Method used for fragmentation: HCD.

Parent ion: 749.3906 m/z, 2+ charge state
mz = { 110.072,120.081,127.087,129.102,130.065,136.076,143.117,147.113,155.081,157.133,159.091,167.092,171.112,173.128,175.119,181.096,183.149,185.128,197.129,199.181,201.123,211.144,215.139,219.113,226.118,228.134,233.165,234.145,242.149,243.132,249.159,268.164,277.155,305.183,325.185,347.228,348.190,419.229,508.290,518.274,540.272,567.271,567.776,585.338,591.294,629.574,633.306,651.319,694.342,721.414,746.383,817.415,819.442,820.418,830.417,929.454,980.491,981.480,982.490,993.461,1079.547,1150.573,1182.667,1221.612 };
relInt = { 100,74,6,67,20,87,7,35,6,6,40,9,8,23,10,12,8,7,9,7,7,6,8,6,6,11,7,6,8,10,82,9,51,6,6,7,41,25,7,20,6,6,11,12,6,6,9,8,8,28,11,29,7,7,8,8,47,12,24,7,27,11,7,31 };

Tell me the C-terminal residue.
Residue: lysine (K).

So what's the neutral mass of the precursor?
The value is 1496.767 Da, the product of (m/z − 1.00728) and 2.

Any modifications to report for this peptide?
No.

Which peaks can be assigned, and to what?
110.072: H immonium, 120.081: F immonium, 129.102: y1-H2O, 136.076: Y immonium, 143.117: int(AV-CO), 147.113: y1, 157.133: int(LA-CO), 171.112: int(AV), 185.128: int(LA), 234.145: y2, 242.149: int(AAV), 249.159: a2, 277.155: b2, 348.190: b3, 419.229: b4, 518.274: y4, 540.272: y9²⁺, 633.306: y5, 746.383: y6, 817.415: y7, 980.491: b9, 1079.547: y9, 1150.573: y10, 1221.612: y11

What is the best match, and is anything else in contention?
YLAAVYALDHFSK (0.99)